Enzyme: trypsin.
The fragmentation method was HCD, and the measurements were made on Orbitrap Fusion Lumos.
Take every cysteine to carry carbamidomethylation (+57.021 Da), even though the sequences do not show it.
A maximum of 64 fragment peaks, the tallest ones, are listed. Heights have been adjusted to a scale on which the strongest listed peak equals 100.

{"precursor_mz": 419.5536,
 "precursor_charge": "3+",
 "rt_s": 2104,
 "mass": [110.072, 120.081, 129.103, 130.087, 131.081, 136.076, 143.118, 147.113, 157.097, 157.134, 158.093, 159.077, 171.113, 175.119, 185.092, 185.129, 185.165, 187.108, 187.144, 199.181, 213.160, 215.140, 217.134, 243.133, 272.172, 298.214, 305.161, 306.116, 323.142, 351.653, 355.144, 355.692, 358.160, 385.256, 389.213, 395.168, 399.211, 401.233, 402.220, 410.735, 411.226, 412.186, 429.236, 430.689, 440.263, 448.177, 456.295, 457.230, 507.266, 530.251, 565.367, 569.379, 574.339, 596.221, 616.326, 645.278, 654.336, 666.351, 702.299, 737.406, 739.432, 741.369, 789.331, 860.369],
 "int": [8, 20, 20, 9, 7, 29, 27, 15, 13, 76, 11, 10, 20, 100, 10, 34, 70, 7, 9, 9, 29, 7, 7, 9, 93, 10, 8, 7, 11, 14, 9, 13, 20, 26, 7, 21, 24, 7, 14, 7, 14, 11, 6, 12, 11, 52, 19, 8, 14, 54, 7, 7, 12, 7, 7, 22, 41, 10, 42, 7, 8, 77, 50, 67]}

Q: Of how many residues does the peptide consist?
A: 12 residues in total.

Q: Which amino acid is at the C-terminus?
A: R (arginine).

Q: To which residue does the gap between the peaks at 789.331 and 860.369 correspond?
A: A difference of 71.038 is observed; it matches alanine (A), residue mass 71.037.

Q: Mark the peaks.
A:
y1 +R 175.12
y3 +SH 399.21
y4 +M 530.25
y5 +D 645.28
y5++ 323.14
y6 +G 702.30
y6++ 351.65
y7 +S 789.33
y7++ 395.17
y8 +A 860.37
y8++ 430.69
b2 +AL 185.13
b3 +L 298.21
y1-NH3 158.09
a2 157.13
immonium H 110.07

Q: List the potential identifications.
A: ALLVASGDMSHR
Confidence: high

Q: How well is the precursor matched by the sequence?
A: Error in ppm: +3.7 (calculated m/z 419.5520).

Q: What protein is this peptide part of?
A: Extradiol ring-cleavage dioxygenase, class III enzyme, subunit B (Moth_2295, Q2RG57), residues 177 to 188 (shared; other genes: 3).

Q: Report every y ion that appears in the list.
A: y1, y3, y4, y5, y6, y7 and y8.